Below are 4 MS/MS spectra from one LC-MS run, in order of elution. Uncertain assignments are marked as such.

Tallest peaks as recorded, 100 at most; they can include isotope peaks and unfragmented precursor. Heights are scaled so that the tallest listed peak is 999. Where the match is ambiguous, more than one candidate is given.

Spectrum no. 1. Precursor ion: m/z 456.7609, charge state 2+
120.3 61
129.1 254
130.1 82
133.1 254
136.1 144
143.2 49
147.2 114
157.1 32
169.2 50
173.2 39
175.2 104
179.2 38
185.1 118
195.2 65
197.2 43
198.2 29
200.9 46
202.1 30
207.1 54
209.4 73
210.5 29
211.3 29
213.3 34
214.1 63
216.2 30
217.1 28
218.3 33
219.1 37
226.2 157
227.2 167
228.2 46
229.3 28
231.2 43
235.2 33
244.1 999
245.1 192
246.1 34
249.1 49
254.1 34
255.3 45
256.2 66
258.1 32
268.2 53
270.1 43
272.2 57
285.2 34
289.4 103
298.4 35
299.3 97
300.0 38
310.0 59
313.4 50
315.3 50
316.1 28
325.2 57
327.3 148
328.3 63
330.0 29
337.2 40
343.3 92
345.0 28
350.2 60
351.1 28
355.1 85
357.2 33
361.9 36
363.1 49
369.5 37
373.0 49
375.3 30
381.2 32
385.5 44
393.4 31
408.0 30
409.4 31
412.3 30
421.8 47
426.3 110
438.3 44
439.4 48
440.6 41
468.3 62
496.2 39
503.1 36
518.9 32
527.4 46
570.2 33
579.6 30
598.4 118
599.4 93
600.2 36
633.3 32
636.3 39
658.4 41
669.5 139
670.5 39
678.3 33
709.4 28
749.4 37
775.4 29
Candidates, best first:
1) DQAAALVPK (secure, 99%)
Ion assignments: 147.2 -> y1+; 343.3 -> y3+; 527.4 -> y5+; 598.4 -> y6+; 669.5 -> y7+; 129.1 -> y1-H2O+; 749.4 -> b8-NH3+; 216.2 -> a2+; 226.2 -> y2-H2O+ or b2-H2O+; 227.2 -> b2-NH3+ or y2-NH3+; 244.1 -> b2+ or y2+; 670.5 -> y7+ isotope

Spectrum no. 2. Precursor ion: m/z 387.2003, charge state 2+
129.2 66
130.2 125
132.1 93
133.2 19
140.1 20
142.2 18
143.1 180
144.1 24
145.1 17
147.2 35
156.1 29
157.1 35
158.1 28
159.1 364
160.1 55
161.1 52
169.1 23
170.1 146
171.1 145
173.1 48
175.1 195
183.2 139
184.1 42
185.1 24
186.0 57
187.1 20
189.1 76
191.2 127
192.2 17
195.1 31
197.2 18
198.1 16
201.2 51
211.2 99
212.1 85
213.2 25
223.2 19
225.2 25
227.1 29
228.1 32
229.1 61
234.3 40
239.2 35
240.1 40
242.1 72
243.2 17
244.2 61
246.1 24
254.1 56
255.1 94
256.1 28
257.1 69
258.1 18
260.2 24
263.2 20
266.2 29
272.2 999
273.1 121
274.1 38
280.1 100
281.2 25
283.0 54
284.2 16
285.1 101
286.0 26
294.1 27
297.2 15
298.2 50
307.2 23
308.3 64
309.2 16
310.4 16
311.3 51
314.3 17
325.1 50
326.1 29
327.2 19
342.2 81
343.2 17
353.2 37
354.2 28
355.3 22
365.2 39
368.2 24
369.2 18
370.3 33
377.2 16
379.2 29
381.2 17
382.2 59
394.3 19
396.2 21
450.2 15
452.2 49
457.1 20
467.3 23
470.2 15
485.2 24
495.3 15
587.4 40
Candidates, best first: unidentified

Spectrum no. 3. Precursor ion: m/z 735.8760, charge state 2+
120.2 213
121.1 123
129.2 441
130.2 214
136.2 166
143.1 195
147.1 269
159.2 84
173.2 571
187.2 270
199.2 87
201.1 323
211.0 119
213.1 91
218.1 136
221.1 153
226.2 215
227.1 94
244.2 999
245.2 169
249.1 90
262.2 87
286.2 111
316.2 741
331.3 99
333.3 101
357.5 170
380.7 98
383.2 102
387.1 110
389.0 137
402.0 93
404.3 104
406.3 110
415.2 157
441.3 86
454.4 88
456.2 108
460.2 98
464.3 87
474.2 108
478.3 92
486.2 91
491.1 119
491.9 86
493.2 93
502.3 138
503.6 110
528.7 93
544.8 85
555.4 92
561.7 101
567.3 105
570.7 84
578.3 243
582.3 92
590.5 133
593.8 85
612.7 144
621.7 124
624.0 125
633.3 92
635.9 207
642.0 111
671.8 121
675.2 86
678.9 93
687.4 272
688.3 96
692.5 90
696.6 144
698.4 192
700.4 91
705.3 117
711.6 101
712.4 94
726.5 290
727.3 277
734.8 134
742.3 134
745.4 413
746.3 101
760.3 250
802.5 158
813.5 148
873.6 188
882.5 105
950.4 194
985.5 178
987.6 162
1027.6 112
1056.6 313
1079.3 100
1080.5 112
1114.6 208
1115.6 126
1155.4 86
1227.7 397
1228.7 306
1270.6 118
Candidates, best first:
1) ATADTPAPASSGLSPK (secure, 99%)
Ion assignments: 147.1 -> y1+; 1227.7 -> y13+; 700.4 -> y15++; 173.2 -> b2+; 460.2 -> b5+; 1027.6 -> b12+; 129.2 -> y1-H2O+; 226.2 -> b3-H2O+ or y2-H2O+; 244.2 -> y2+ or b3+; 331.3 -> y3+ or a4+; 1228.7 -> y13+ isotope

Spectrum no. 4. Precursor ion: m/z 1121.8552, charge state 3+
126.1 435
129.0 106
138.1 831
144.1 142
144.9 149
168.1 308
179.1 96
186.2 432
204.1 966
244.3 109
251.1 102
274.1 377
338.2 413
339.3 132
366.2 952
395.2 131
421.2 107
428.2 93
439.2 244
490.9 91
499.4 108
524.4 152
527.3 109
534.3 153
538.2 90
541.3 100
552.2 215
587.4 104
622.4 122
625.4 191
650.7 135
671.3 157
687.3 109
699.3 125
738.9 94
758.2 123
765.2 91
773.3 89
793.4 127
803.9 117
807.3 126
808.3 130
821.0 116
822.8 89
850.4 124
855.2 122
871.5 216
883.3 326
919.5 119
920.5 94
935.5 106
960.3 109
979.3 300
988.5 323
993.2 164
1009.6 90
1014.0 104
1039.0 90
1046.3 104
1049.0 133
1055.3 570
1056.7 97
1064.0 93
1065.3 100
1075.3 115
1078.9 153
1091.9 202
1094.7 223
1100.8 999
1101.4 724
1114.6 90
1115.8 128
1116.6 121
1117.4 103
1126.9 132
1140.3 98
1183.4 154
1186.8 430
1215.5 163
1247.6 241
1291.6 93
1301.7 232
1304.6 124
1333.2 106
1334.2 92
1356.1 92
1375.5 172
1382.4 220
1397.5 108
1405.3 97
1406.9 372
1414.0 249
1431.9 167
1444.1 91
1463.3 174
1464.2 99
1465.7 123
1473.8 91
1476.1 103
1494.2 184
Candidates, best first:
1) SLHTLFGDKLC(+57.02)TVATLRETYGEM(+15.99)ADC(+57.02)C(+57.02)AK (secure, 99%)
Ion assignments: 538.2 -> y4+; 803.9 -> y13++; 1304.6 -> y22++; 1333.2 -> y23++; 1406.9 -> y24++; 1463.3 -> y25++; 1055.3 -> y27+++; 338.2 -> b3+; 439.2 -> b4+; 699.3 -> b6+; 871.5 -> b8+; 687.3 -> b12++; 1356.1 -> b24++; 1414.0 -> b25++; 1494.2 -> b26++; 421.2 -> b4-H2O+; 534.3 -> b5-H2O+; 524.4 -> a5+; 1247.6 -> y21++ or b22++

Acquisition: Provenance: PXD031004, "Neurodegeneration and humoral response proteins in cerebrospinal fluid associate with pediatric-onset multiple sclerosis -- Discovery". Taxonomy: Homo sapiens. Conditions of this sample: material: cerebrospinal fluid; time: first demyelinating attack. The proteins were cleaved with trypsin. What were the spectra measured on? Orbitrap Fusion. Fragment m/z values are accurate only to about 0.5.